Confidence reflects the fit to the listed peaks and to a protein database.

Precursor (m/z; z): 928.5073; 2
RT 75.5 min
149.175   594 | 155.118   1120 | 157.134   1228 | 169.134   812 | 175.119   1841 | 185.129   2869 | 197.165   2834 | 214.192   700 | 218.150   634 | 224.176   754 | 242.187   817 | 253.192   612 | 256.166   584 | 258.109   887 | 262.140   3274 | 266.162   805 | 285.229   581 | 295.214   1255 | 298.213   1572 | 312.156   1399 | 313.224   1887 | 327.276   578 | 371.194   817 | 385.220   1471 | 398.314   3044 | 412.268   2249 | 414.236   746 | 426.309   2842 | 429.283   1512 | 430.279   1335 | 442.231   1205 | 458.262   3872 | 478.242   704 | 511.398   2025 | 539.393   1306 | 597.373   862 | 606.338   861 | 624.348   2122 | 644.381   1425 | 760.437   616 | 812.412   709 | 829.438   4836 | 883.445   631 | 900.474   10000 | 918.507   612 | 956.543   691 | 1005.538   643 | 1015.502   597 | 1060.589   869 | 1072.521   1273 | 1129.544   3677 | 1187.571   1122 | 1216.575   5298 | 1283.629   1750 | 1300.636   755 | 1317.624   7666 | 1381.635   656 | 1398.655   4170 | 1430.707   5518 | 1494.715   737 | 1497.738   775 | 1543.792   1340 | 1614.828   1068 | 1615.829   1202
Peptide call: KLAILTSGGDAPGMNAAIR
Confidence: confident
Competing matches: none
Molecular formula: C79H138N24O25S | Calculated mass: 1854.9986 Da | Mass error: +0.8 ppm | Explained intensity: 64% | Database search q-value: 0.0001 | Protein's organism: Fusobacterium nucleatum | Observed mass: 1855.000 Da | Residues the ladder does not order: K1-L2, P12-N15, A16-I18
Fragment matches:
149.175   594 none | 155.118   1120 none | 157.134   1228 internal LA-CO | 169.134   812 none | 175.119   1841 y(1) | 185.129   2869 internal LA | 197.165   2834 none | 214.192   700 a(2) | 218.150   634 none | 224.176   754 b(2)-H2O | 242.187   817 b(2) | 253.192   612 none | 256.166   584 internal AAI | 258.109   887 none | 262.140   3274 none | 266.162   805 none | 285.229   581 a(3) | 295.214   1255 b(3)-H2O | 298.213   1572 internal LAI | 312.156   1399 none | 313.224   1887 b(3) | 327.276   578 none | 371.194   817 none | 385.220   1471 none | 398.314   3044 a(4) | 412.268   2249 y(4)-H2O | 414.236   746 none | 426.309   2842 b(4) | 429.283   1512 none | 430.279   1335 y(4) | 442.231   1205 y(9)-NH3++ | 458.262   3872 none | 478.242   704 none | 511.398   2025 a(5) | 539.393   1306 b(5) | 597.373   862 none | 606.338   861 none | 624.348   2122 none | 644.381   1425 none | 760.437   616 none | 812.412   709 y(8)-NH3 | 829.438   4836 y(8) | 883.445   631 y(9)-NH3 | 900.474   10000 y(9) | 918.507   612 none | 956.543   691 b(10) | 1005.538   643 none | 1015.502   597 y(10) | 1060.589   869 none | 1072.521   1273 y(11) | 1129.544   3677 y(12) | 1187.571   1122 none | 1216.575   5298 y(13) | 1283.629   1750 none | 1300.636   755 none | 1317.624   7666 y(14) | 1381.635   656 none | 1398.655   4170 none | 1430.707   5518 y(15) | 1494.715   737 none | 1497.738   775 none | 1543.792   1340 y(16) | 1614.828   1068 y(17) | 1615.829   1202 y(17) 13C
Another precursor seems to contribute: RLDLVYSASYDDPVDK/2 at m/z 928.46, with y(2) = 262.140 | b(3) = 385.220 | y(4) = 458.262 | b(5) = 597.373 | b(6) = 760.437 | b(8) = 918.507 | b(9) = 1005.538 | b(11) = 1283.629 | b(12) = 1398.655

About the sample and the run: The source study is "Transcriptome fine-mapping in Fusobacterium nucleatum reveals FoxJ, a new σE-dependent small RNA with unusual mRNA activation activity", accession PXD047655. Sample source (organism): Fusobacterium nucleatum subsp. nucleatum ATCC 23726. Recorded for this sample: strain: ATCC 23726; material: cells; genome: NZ_CP028109.1. Digestion enzyme: trypsin. The peptide ions were fragmented by HCD; the mass spectrometer was Orbitrap Fusion.